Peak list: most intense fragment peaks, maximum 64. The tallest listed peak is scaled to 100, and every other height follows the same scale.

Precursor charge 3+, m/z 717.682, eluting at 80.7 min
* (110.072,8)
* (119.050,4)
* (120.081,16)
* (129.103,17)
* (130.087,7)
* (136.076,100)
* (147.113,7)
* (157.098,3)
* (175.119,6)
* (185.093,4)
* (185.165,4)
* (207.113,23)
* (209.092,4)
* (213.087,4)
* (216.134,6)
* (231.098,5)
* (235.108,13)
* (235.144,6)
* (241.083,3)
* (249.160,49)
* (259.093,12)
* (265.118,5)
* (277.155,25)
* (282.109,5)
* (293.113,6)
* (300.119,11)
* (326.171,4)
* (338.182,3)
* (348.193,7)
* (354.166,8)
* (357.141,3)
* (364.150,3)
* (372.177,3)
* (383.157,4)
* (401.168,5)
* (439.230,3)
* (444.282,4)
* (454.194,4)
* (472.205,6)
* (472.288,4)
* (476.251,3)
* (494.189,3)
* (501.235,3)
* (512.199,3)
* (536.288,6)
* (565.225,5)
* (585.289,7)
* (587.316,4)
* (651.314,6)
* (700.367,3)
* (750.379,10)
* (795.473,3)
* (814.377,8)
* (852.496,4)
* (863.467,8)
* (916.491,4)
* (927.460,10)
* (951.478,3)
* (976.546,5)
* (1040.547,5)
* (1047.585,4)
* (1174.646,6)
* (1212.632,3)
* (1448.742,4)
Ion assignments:
- 129.10: y1-H2O
- 130.09: y1-NH3
- 136.08: Imm-Y
- 147.11: y1
- 157.10: internal-PS-CO
- 185.09: internal-PS
- 207.11: internal-YA-CO
- 235.11: internal-YA
- 249.16: a2
- 265.12: internal-YE-CO
- 277.16: b2
- 282.11: internal-PSD-H2O
- 293.11: internal-YE
- 300.12: internal-PSD
- 348.19: b3
- 364.15: internal-AYE
- 401.17: internal-PSDT
- 472.21: internal-PSDTA
- 472.29: y4-CH4SO
- 536.29: y4
- 585.29: internal-PSDTAL
- 587.32: y5-CH4SO
- 651.31: y5
- 750.38: y6-CH4SO
- 814.38: y6
- 863.47: y7-CH4SO
- 927.46: y7
- 976.55: y8-CH4SO
- 1040.55: y8
- 1047.59: y9-CH4SO
- 1212.63: y10
ID: LYAYEPSDTALLYDNM[Oxidation]KK
P(correct): 99%
Modifications: oxidation on M16 | Backbone bonds with an ion: 9 of 17 | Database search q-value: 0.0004 | From protein: Anterior gradient protein 2 homolog (Agr2, O88312) | Residues: 149-166

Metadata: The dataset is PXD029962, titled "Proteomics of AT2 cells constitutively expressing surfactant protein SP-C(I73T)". Sample: Mus musculus. Digest: trypsin. The fragmentation method was HCD, and the measurements were made on Q Exactive HF.